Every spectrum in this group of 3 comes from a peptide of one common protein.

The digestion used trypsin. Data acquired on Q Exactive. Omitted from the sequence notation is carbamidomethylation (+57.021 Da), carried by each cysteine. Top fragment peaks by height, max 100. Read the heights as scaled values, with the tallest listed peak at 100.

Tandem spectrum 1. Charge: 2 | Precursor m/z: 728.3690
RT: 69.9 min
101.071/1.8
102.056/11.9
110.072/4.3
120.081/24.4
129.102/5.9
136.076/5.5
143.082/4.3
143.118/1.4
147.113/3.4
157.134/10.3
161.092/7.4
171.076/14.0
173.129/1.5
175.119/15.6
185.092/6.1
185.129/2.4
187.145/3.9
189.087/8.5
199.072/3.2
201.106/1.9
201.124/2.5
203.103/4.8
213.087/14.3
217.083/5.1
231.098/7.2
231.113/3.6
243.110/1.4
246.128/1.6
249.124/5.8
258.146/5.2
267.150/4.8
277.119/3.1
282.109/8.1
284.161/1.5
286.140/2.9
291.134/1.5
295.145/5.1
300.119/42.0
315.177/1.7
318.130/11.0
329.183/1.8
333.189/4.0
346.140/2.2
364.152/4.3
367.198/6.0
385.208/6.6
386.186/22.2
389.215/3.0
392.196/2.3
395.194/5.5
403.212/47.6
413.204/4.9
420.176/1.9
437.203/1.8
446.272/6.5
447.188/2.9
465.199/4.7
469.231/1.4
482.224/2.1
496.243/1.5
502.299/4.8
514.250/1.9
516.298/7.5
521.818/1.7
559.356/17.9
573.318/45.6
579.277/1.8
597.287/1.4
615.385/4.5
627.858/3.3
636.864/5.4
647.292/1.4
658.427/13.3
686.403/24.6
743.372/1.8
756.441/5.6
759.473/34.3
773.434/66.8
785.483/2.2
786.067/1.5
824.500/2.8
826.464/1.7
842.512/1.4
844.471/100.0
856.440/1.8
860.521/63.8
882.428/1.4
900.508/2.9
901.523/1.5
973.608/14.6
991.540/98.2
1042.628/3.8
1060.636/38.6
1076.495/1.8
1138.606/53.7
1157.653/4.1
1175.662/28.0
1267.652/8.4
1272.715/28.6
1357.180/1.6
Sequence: TSEFFASLGIPMR, almost certain
Peak annotations:
| m/z | ion |
|---|---|
| 844.471 | y8+ |
| 991.540 | y9+ |
| 773.434 | y7+ |
| 1138.606 | y10+ |
| 403.212 | y3+ |
| 573.318 | y5+ |
| 300.119 | b3-H2O+ |
| 686.403 | y6+ |
| 120.081 | imm. F |
| 386.186 | y3-NH3+ |
| 175.119 | y1+ |
| 171.076 | b2-H2O+ |
| 102.056 | imm. E |
| 318.130 | b3+ |
| 189.087 | b2+ |
| 1267.652 | y11+ |
| 516.298 | y4+ |
| 161.092 | a2+ |
| 249.124 | internal-EF-CO |
| 258.146 | internal-SLG |
| 295.145 | internal-FF |
| 217.083 | internal-SE |
| 267.150 | internal-FF-CO |
| 465.199 | b4+ |
| 364.152 | internal-SEF |
| 199.072 | internal-SE-H2O |
| 277.119 | internal-EF |
| 447.188 | b4-H2O+ |
| 201.124 | internal-SL |
| 346.140 | internal-SEF-H2O |
| 329.183 | internal-ASLG |
| 437.203 | a4+ |
| 826.464 | y8-H2O+ |
| 173.129 | internal-SL-CO |
Probably mixed in: ALPDSLTTVLLSAR/2 at m/z 728.92, with b2+ 185.129, y3+ 333.189, y4+ 446.272, y5+ 559.356, y6+ 658.427, y7+ 759.473, y8+ 860.521, y9+ 973.608, y10+ 1060.636, y11+ 1175.662, y12+ 1272.715

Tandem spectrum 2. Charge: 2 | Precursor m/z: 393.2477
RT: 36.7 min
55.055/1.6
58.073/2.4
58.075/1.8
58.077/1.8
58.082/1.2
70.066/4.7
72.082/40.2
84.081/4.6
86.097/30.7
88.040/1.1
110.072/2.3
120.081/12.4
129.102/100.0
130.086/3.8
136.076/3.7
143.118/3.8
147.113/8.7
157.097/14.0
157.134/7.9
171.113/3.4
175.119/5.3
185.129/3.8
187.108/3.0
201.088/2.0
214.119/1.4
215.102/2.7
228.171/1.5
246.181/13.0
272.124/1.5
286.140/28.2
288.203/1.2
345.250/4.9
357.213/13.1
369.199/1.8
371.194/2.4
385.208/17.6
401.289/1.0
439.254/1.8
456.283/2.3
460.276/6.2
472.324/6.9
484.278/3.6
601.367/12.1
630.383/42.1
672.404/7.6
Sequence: LAEAILR, almost certain
Peak annotations:
| m/z | ion |
|---|---|
| 86.097 | imm. L/I |
| 385.208 | b4+ |
| 357.213 | a4+ |
| 601.367 | y5+ |
| 157.134 | a2+ |
| 672.404 | y6+ |
| 472.324 | y4+ |
| 175.119 | y1+ |
| 185.129 | b2+ |
| 272.124 | internal-AEA |
| 288.203 | y2+ |
| 401.289 | y3+ |
Probably mixed in: GVGLDVVK/2 at m/z 393.74, with y1+ 147.113, b2+ 157.097, b3+ 214.119, y2+ 246.181, y3+ 345.250, y4+ 460.276, y6+ 630.383

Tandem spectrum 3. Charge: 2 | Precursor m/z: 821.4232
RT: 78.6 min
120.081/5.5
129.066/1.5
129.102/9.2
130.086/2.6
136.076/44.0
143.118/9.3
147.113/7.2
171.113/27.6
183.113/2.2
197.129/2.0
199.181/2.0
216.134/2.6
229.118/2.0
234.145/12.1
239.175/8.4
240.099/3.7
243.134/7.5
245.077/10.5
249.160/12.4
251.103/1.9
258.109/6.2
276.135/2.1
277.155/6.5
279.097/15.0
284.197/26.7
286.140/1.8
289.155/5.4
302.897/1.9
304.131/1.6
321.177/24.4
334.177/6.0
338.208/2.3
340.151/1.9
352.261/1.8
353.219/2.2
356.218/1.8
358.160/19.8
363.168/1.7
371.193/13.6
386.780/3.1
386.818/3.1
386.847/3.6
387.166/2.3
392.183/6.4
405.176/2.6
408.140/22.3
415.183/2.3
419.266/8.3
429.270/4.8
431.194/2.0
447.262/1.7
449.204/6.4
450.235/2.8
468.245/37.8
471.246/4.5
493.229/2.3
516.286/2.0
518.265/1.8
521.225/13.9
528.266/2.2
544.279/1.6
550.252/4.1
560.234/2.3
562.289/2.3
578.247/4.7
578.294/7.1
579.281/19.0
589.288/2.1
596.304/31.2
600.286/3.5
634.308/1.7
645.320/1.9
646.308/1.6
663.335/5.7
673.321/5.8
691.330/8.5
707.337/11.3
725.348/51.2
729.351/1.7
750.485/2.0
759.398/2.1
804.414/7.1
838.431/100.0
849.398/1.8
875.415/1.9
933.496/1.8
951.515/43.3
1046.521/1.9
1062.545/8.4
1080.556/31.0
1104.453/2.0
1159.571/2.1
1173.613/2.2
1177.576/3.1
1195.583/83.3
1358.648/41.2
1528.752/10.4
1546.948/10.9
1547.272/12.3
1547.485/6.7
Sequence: IGLYDEIIEQFSSK, almost certain
Peak annotations:
| m/z | ion |
|---|---|
| 838.431 | y7+ |
| 1195.583 | y10+ |
| 725.348 | y6+ |
| 136.076 | imm. Y |
| 951.515 | y8+ |
| 1358.648 | y11+ |
| 468.245 | y4+ |
| 596.304 | y5+ |
| 1080.556 | y9+ |
| 171.113 | b2+ |
| 284.197 | b3+ |
| 321.177 | y3+ |
| 408.140 | internal-YDE |
| 358.160 | internal-DEI |
| 579.281 | y5-NH3+ |
| 279.097 | internal-YD |
| 521.225 | internal-LYDE |
| 371.193 | internal-IEQ |
| 249.160 | internal-LY-CO |
| 234.145 | y2+ |
| 707.337 | y6-H2O+ |
| 245.077 | internal-DE |
| 1528.752 | y13+ |
| 143.118 | a2+ |
| 129.102 | y1-H2O+ |
| 691.330 | b6+ |
| 1062.545 | y9-H2O+ |
| 419.266 | a4+ |
| 243.134 | internal-EI |
| 147.113 | y1+ |
| 578.294 | y5-H2O+ |
| 804.414 | b7+ |
| 277.155 | internal-LY |
| 392.183 | internal-LYD |
| 449.204 | internal-GLYD |
| 258.109 | internal-EQ |
| 334.177 | internal-GLY |
| 673.321 | b6-H2O+ |
| 663.335 | a6+ |
| 120.081 | imm. F |
| 471.246 | internal-DEII |
| 240.099 | internal-EQ-H2O |
| 1177.576 | y10-H2O+ |
| 450.235 | y4-H2O+ |
| 216.134 | y2-H2O+ |
| 405.176 | internal-EQF |
| 130.086 | y1-NH3+ |
| 338.208 | internal-EII-H2O |
| 387.166 | internal-EQF-H2O |
| 562.289 | b5+ |
| 276.135 | internal-QF |
| 589.288 | y10-H2O++ |
| 251.103 | internal-YD-CO |
| 340.151 | internal-DEI-H2O |
| 518.265 | internal-IEQF |
| 933.496 | y8-H2O+ |
| 356.218 | internal-EII |
| 447.262 | b4+ |
| 363.168 | internal-QFS |
| 544.279 | b5-H2O+ |

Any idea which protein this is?
Iron-containing alcohol dehydrogenase (bdhA, A0A0B7GZQ6, Treponema phagedenis).

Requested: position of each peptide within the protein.
IGLYDEIIEQFSSK (45-58), LAEAILR (216-222), TSEFFASLGIPMR (331-343).

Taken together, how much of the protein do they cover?
Residues covered: 34; residues in the protein: 388; coverage: 9%.